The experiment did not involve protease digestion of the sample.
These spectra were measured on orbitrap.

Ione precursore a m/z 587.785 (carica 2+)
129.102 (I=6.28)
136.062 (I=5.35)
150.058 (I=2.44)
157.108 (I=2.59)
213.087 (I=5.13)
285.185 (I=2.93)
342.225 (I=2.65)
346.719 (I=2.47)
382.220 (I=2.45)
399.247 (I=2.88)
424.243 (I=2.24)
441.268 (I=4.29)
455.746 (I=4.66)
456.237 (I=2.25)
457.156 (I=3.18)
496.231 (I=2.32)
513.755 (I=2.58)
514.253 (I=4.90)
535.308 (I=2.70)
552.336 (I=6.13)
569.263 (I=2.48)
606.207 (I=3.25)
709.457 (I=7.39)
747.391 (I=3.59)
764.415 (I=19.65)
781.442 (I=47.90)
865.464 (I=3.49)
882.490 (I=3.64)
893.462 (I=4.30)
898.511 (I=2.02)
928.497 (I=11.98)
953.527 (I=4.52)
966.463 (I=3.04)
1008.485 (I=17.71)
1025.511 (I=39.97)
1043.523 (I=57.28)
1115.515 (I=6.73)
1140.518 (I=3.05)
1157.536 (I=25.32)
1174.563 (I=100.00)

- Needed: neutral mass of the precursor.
  The value is 1173.555 Da, the product of (m/z − 1.00728) and 2.

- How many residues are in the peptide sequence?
  Its length is 9 residues.

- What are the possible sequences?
  - RQRKPDEDM (99%)

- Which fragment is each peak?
  1174.563 is parent, 781.442 is b6, 1025.511 is b8, 764.415 is b6-NH3, 1008.485 is b8-NH3, 552.336 is b4-NH3, 455.746 is b7++, 893.462 is b7-NH3, 441.268 is b3, 606.207 is y5, 457.156 is int. PDED, 285.185 is b4++, 382.220 is b6-H2O++, 150.058 is y1, 424.243 is b3-NH3

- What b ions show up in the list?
  b3, b4, b6, b7 and b8.

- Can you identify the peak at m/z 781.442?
  Identity of m/z 781.442: b6 - the first 6 residues (RQRKPD), charge 1+.